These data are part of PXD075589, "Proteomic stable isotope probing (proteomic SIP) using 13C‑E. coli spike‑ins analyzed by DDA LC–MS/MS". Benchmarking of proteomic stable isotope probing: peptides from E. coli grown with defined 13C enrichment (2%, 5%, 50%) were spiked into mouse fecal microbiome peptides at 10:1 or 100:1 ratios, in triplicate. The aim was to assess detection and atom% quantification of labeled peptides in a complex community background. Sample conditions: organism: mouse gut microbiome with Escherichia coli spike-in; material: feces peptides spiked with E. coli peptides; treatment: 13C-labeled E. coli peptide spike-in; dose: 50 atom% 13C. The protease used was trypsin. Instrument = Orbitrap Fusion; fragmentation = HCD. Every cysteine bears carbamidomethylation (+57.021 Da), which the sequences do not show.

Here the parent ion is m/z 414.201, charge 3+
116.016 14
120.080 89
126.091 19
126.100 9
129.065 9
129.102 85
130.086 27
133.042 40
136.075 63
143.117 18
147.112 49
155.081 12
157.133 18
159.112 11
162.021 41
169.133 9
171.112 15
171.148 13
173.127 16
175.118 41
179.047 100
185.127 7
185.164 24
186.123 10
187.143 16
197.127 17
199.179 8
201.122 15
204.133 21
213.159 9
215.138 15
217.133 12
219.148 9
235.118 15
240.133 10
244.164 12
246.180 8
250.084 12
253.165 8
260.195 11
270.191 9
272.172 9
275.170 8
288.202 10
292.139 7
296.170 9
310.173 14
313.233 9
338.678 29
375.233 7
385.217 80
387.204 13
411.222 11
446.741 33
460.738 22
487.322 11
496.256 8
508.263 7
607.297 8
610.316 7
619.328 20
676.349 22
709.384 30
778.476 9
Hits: {"IRDPHGPFAAC": "99%"}
Modified residues: only the fixed ones; Monoisotopic mass: 1239.5819 Da; Bonds covered: 8 of 10; Termini: one end was not made by the enzyme; Stretches of unproven order: I1-R2, P4-H5
Identified fragments: y(1) 179.047 | immonium F 120.080 | b(3) 385.217 | immonium C(cam) 133.042 | b(6)^2 338.678 | b(6) 676.349 | b(8)^2 460.738 | b(5) 619.328 | b(7)^2 387.204 | y(2) 250.084 | b(2) 270.191 | b(2)-17 253.165 | b(9)^2 496.256 | PHGPFA internal 607.297 | PHG internal 292.139